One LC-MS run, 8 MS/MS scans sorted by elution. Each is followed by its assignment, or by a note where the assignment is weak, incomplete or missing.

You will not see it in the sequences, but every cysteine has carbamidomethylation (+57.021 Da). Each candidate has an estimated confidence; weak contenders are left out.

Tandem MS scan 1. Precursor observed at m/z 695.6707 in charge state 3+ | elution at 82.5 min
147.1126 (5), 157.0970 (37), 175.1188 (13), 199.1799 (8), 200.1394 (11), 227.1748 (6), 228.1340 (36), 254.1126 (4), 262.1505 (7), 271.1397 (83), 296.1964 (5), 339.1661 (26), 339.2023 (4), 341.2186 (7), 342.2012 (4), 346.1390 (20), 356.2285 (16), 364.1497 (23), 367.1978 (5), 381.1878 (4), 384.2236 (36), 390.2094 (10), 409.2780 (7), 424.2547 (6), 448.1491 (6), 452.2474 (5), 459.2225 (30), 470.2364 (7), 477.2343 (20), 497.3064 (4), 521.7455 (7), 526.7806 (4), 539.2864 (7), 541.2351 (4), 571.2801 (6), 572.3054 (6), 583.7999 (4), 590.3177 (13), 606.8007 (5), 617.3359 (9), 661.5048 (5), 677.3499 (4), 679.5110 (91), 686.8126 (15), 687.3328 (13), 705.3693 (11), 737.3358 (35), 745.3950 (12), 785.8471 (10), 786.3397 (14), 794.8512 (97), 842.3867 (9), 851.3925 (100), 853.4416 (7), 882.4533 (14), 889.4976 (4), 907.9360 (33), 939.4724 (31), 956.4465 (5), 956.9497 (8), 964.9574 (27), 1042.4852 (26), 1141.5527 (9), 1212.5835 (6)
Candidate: (+43.01)-LNLLDTCAVCHQNIQSR
Probability: 99%
Other contenders: -
Chemical formula: C84H141N29O29S2; Theoretical neutral mass: 2083.9891 Da; Matched intensity: 67%
Matched peaks: 157.0970 [b1], 175.1188 [y1], 199.1799 [internal LL-CO], 200.1394 [internal NL-CO], 227.1748 [internal LL], 228.1340 [internal NL], 254.1126 [b2-NH3], 262.1505 [y2], 271.1397 [b2], 341.2186 [internal NLL], 342.2012 [internal LLD], 356.2285 [a3], 367.1978 [b3-NH3], 384.2236 [b3], 390.2094 [y3], 448.1491 [internal DTCA], 497.3064 [b4], 521.7455 [y8^2], 571.2801 [y9^2], 606.8007 [y10^2], 617.3359 [y5], 686.8126 [y11^2], 737.3358 [y12^2], 745.3950 [y6], 785.8471 [y13-H2O^2], 786.3397 [y13-NH3^2], 794.8512 [y13^2], 842.3867 [y14-H2O^2], 851.3925 [y14^2], 882.4533 [y7], 907.9360 [y15^2], 956.4465 [y16-NH3^2], 956.9497 [y16-NH3^2+i], 964.9574 [y16^2], 1042.4852 [y8], 1141.5527 [y9], 1212.5835 [y10]

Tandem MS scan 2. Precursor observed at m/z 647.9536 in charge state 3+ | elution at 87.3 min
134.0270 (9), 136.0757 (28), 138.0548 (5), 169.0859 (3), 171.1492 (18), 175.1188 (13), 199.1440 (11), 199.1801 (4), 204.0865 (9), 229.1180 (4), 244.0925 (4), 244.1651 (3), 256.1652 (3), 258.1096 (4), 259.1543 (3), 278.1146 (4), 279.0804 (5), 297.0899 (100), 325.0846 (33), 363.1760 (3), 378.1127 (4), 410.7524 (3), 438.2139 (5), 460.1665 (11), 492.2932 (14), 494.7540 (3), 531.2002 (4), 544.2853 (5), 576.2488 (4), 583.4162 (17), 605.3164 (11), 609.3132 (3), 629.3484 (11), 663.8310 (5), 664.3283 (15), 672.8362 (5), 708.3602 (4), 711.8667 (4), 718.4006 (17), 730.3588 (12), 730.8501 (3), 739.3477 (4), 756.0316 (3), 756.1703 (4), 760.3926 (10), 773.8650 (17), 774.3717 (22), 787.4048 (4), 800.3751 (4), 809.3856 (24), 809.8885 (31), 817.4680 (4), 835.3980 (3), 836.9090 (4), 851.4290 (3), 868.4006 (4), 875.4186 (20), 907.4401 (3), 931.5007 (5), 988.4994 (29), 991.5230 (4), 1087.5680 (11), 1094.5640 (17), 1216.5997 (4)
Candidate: CYASDQEVLDMHGFLR with an M+1 precursor
Probability: 65%
Other contenders: CYASDQ(+0.98)EVLDMHGFLR (25%)
Either deamidation, or the instrument picked a heavier isotope.
Matched peaks (first sequence): 136.0757 [immonium Y], 175.1188 [y1], 438.2139 [y7^2], 460.1665 [internal SDQE], 492.2932 [y4], 494.7540 [y8^2], 544.2853 [y9^2], 629.3484 [y5], 663.8310 [y11-H2O^2], 664.3283 [y11-NH3^2], 672.8362 [y11^2], 730.3588 [y12^2], 760.3926 [y6], 773.8650 [y13^2], 774.3717 [y13^2+i], 800.3751 [y14-H2O^2], 809.3856 [y14^2], 809.8885 [y14^2+i], 875.4186 [y7], 988.4994 [y8], 1087.5680 [y9], 1216.5997 [y10]

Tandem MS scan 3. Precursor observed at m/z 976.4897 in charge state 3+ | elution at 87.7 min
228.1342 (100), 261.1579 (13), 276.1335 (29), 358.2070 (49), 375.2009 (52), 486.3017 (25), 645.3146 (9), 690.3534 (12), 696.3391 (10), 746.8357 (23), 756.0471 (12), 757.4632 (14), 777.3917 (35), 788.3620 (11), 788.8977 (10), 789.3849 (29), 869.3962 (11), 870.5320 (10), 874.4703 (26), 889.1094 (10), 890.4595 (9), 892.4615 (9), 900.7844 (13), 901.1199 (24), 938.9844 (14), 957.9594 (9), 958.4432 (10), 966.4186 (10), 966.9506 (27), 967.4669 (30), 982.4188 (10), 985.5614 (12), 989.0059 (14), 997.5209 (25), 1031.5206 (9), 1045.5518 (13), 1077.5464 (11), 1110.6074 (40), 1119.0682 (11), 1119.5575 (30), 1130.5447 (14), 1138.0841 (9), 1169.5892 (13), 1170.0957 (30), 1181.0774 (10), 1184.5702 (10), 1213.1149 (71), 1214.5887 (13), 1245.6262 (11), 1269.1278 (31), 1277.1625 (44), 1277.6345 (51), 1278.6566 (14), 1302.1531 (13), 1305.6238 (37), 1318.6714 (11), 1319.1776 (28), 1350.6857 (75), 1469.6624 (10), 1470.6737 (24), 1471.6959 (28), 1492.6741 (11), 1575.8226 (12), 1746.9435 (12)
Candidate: NIFQSTM(+15.99)LTEATTSNSSLDISAIKPNK
Probability: 99%
Other contenders: -
Chemical formula: C124H207N33O46S; Theoretical neutral mass: 2926.4594 Da; Matched intensity: 45%
Matched peaks: 228.1342 [b2], 261.1579 [y2], 358.2070 [y3], 375.2009 [b3], 486.3017 [y4], 757.4632 [y7], 870.5320 [y8], 900.7844 [y25^3], 901.1199 [y25^3+i], 985.5614 [y9], 989.0059 [y19^2], 1045.5518 [y20^2], 1119.0682 [y21^2], 1169.5892 [y22^2], 1170.0957 [y22^2+i], 1213.1149 [y23^2], 1277.1625 [y24^2], 1318.6714 [y25-CH4SO^2], 1319.1776 [y25-CH4SO^2+i], 1350.6857 [y25^2], 1746.9435 [y17]

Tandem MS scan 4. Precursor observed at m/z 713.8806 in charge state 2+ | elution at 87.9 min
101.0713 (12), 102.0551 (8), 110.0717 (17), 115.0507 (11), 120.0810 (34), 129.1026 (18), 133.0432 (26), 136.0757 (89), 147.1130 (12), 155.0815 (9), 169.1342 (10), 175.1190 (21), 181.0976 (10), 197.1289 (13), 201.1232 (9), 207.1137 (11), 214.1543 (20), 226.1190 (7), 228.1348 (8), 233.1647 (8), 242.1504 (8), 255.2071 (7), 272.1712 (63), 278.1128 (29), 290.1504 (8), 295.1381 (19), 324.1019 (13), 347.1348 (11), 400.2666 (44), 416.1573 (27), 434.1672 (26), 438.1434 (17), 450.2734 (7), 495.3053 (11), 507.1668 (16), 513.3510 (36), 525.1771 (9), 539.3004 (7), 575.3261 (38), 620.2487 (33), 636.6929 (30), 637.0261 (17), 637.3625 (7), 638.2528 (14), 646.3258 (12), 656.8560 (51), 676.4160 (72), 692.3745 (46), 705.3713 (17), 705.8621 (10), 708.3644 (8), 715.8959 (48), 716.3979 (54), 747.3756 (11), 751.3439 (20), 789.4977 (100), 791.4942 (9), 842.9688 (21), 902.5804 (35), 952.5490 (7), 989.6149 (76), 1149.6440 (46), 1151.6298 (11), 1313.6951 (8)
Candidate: (+43.01)-AYCSILYLKPR
Probability: 99%
Other contenders: -
Chemical formula: C65H103N17O17S; Theoretical neutral mass: 1425.7439 Da; Matched intensity: 58%
Matched peaks: 115.0507 [b1], 133.0432 [immonium C(cam)], 136.0757 [immonium Y], 175.1190 [y1], 201.1232 [internal SI], 272.1712 [y2], 278.1128 [b2], 324.1019 [internal YC], 400.2666 [y3], 438.1434 [b3], 495.3053 [y8^2], 507.1668 [b4-H2O], 513.3510 [y4], 525.1771 [b4], 575.3261 [y9^2], 620.2487 [b5-H2O], 656.8560 [y10^2], 676.4160 [y5], 705.3713 [precursor-NH3^2], 751.3439 [b6], 789.4977 [y6], 902.5804 [y7], 989.6149 [y8], 1149.6440 [y9]

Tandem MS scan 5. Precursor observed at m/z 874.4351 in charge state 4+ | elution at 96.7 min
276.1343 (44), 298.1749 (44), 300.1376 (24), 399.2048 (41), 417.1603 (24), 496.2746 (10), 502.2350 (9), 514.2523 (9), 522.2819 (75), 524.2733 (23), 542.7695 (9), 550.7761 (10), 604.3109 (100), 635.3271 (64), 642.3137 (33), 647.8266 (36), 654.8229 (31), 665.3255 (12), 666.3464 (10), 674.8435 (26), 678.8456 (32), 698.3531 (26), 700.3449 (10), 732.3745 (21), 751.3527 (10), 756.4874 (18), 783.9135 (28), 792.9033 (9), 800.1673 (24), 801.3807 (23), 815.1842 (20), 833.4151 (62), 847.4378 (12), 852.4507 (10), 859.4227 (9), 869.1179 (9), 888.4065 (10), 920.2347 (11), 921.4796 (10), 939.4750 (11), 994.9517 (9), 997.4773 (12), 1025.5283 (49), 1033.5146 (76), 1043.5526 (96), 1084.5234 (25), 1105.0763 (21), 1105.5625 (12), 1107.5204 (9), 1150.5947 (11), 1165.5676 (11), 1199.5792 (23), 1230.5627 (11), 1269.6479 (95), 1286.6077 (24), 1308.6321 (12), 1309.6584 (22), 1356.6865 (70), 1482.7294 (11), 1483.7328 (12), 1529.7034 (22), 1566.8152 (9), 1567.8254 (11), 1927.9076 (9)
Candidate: AMPVPTTPEFQSPVTTDQPISPEPITQPSCIK with an M+1 precursor
Probability: 85%
Other contenders: -
Chemical formula: C154H245N37O51S2; Theoretical neutral mass: 3492.7157 Da; Matched intensity: 59%
Matched peaks: 276.1343 [internal FQ], 298.1749 [internal VPT], 300.1376 [b3], 399.2048 [b4], 496.2746 [internal PVPTT], 514.2523 [internal PVTTD], 522.2819 [y9^2], 524.2733 [internal PISPE], 604.3109 [y5], 635.3271 [y11^2], 666.3464 [internal PEPITQ], 678.8456 [y12^2], 698.3531 [b7], 732.3745 [y6], 783.9135 [y14^2], 833.4151 [y7], 1043.5526 [y9], 1199.5792 [b11], 1269.6479 [y11], 1286.6077 [b12], 1356.6865 [y12], 1482.7294 [b14], 1483.7328 [b14+i], 1566.8152 [y14], 1567.8254 [y14+i], 1927.9076 [b18]

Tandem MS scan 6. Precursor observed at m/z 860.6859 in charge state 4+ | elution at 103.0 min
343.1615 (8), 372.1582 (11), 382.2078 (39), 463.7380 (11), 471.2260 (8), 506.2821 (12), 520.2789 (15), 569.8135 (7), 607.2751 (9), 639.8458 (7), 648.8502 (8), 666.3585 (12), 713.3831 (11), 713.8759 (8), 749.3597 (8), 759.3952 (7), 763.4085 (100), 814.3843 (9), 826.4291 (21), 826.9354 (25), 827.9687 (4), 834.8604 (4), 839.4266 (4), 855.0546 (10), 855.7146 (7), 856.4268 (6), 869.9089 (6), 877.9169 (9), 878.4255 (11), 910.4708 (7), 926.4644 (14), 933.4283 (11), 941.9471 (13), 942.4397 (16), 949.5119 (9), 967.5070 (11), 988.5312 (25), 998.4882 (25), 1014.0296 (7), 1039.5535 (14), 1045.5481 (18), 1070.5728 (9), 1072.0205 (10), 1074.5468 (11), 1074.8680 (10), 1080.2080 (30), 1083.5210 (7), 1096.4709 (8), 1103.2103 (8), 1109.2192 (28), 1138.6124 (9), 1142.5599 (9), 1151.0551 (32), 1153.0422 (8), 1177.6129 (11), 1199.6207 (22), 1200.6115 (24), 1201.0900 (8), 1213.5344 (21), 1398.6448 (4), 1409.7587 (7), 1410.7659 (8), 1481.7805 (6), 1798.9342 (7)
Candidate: LSGSARPQELVGTFIQQEVGKPEDEASGSFFK with an M+1 precursor
Probability: 90%
Other contenders: -
Chemical formula: C152H236N40O51; Theoretical neutral mass: 3437.7103 Da; Matched intensity: 38%
Matched peaks: 463.7380 [b9^2], 520.2789 [b10^2], 569.8135 [b11^2], 607.2751 [y11^2], 639.8458 [b13-H2O^2], 648.8502 [b13^2], 713.3831 [b14-H2O^2], 713.8759 [b14-NH3^2], 749.3597 [y14^2], 877.9169 [y16^2], 878.4255 [y16^2+i], 926.4644 [b9], 933.4283 [y17-NH3^2], 941.9471 [y17^2], 998.4882 [y18^2], 1039.5535 [b10], 1072.0205 [y19^2], 1080.2080 [y30^3], 1109.2192 [y31^3], 1138.6124 [b11], 1142.5599 [y21-NH3^2], 1151.0551 [y21^2], 1213.5344 [y11], 1398.6448 [y13]

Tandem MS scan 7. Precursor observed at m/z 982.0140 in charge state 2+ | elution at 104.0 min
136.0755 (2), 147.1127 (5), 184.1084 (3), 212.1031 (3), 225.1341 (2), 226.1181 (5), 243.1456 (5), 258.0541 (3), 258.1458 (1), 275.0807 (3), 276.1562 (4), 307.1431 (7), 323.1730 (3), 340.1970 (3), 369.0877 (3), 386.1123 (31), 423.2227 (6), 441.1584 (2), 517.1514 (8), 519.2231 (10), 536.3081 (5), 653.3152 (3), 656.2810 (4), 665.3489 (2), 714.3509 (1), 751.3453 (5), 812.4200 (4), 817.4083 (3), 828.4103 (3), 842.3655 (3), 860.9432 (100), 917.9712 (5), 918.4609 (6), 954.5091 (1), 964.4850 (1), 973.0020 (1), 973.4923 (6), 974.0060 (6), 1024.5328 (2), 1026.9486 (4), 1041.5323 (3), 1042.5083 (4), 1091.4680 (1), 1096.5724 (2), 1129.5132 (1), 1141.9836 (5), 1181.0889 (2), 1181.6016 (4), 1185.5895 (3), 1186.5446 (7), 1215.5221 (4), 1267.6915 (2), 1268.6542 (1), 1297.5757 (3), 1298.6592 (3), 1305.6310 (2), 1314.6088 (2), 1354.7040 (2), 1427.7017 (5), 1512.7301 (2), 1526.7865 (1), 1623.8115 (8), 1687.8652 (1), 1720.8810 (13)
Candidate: KNPPSGDLLNVYELFEK
Probability: 99%
Other contenders: -
Chemical formula: C90H139N21O28; Theoretical neutral mass: 1962.0098 Da; Matched intensity: 58%
Matched peaks: 136.0755 [immonium Y], 147.1127 [y1], 184.1084 [internal NP-CO], 212.1031 [internal NP], 225.1341 [b2-H2O], 226.1181 [b2-NH3], 243.1456 [b2], 258.1458 [y2-H2O], 276.1562 [y2], 323.1730 [b3-NH3], 340.1970 [b3], 423.2227 [y3], 536.3081 [y4], 665.3489 [y5], 714.3509 [b13^2], 812.4200 [y14^2], 828.4103 [y6], 860.9432 [y15^2], 917.9712 [y16^2], 973.0020 [precursor-H2O^2], 973.4923 [precursor-NH3^2], 1041.5323 [y8], 1267.6915 [y10], 1298.6592 [b12], 1427.7017 [b13], 1526.7865 [y13], 1623.8115 [y14], 1687.8652 [b15], 1720.8810 [y15]

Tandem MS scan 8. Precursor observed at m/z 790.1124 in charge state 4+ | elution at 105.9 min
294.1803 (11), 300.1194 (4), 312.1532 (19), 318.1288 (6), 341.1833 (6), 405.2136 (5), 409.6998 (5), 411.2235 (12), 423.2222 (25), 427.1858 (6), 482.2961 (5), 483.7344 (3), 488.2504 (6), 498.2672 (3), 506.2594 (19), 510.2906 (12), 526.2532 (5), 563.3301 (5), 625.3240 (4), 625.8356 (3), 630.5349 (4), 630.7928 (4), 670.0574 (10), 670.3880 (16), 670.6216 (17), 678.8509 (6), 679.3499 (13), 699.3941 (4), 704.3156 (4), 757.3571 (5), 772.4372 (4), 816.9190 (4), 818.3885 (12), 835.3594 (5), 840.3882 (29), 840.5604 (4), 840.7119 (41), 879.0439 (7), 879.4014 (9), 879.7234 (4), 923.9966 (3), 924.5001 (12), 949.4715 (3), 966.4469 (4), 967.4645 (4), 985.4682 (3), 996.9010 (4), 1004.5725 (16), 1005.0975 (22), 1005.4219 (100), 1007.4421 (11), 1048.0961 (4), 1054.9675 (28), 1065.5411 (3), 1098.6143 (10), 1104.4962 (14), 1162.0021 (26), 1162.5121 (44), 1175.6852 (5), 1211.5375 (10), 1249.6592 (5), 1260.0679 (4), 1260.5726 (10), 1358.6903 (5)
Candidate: (-17.03)-QPLTTDPVDVVPQDGRNDFYCWVCHR
Probability: 90%
Other contenders: -
Chemical formula: C138H201N39O43S2; Theoretical neutral mass: 3156.4182 Da; Matched intensity: 59%
Matched peaks: 294.1803 [a3], 300.1194 [internal TTD-H2O], 312.1532 [internal DPV], 318.1288 [internal TTD], 405.2136 [b4-H2O], 411.2235 [internal PVDV], 423.2222 [b4], 506.2594 [b5-H2O], 510.2906 [internal PVDVV], 670.6216 [y15^3], 757.3571 [y5], 818.3885 [b8-NH3], 835.3594 [y12^2], 840.3882 [y20^3], 996.9010 [y15-NH3^2], 1005.4219 [y15^2], 1054.9675 [y16^2], 1104.4962 [y17^2], 1162.0021 [y18^2], 1162.5121 [y18^2+i], 1211.5375 [y19^2], 1260.0679 [y20^2], 1260.5726 [y20^2+i]

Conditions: Sample from Homo sapiens. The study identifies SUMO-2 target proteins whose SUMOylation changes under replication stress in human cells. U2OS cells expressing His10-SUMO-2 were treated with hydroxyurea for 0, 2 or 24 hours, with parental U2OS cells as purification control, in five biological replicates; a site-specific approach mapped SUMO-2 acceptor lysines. Experimental condition: strain: U2OS; treatment: hydroxyurea; time: 2 h; extract: His10-SUMO-2 conjugate purification (denaturing). The protein sample was treated with trypsin for digestion. Frag. method: HCD.